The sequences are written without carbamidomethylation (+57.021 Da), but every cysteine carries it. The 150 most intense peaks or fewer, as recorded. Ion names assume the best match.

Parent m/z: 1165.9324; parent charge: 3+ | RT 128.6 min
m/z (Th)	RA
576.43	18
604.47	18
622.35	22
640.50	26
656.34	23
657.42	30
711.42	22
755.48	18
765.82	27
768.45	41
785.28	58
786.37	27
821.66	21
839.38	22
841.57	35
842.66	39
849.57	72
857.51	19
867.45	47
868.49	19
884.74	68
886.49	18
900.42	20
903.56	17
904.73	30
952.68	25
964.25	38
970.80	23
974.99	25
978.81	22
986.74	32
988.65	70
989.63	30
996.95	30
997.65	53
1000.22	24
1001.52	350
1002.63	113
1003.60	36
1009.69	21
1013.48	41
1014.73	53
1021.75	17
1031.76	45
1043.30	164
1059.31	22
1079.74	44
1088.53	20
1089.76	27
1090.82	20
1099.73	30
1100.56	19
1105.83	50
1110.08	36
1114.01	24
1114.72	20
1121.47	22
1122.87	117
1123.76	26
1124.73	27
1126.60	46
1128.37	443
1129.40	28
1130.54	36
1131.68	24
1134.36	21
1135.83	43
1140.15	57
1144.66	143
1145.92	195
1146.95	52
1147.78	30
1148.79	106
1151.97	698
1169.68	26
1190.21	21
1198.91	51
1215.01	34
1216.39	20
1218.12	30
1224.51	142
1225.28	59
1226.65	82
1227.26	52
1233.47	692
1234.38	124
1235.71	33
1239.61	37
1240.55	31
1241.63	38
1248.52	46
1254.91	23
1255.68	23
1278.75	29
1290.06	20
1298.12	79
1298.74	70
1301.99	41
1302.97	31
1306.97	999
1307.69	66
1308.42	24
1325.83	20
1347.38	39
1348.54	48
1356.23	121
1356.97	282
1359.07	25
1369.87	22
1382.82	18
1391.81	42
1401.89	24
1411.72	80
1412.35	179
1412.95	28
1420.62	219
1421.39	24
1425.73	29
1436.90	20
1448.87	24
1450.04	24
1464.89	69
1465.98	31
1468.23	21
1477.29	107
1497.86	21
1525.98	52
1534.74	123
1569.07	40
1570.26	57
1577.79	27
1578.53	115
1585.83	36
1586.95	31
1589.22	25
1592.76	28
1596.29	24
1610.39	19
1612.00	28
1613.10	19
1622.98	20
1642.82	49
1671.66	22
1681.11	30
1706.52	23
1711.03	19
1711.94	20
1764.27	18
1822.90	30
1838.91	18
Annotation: y9 1001.52, y14 1585.83, y15 +G 1642.82, y20²⁺ 1043.30, y24²⁺ 1233.47, y25²⁺ +F 1306.97, y26²⁺ +V 1356.23, y27²⁺ +Q 1420.62, y29²⁺ +DL 1534.74, b6 657.42, b11 1241.63, b12 +G 1298.74, b13 +L 1411.72, y22²⁺ or b10 1128.37, y9 iso1 1002.63, y14 iso1 1586.95
Best hit: [Carbamyl]-LGKSDLQVFPIGLGTNAVGGHNLYPNLNEETGK - 0.80; alternatively LGK[Carbamyl]SDLQVFPIGLGTNAVGGHNLYPNLNEETGK - 0.05; alternatively another sequence or form - 0.15
These differ only in where the modification sits.
Source protein: Aldo-keto reductase IolS (iolS, P46336)
Residues: 6-38
Species: Bacillus subtilis

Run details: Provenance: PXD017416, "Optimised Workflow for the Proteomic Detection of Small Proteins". Sample origin: Bacillus subtilis subsp. subtilis str. 168. The sample: strain: 168 trp+; material: cells; extract: Lys-C digest; method: LTQ Orbitrap Elite, CID. Fragmented using CID. Low-resolution MS/MS; allow 0.5 m/z on fragment masses.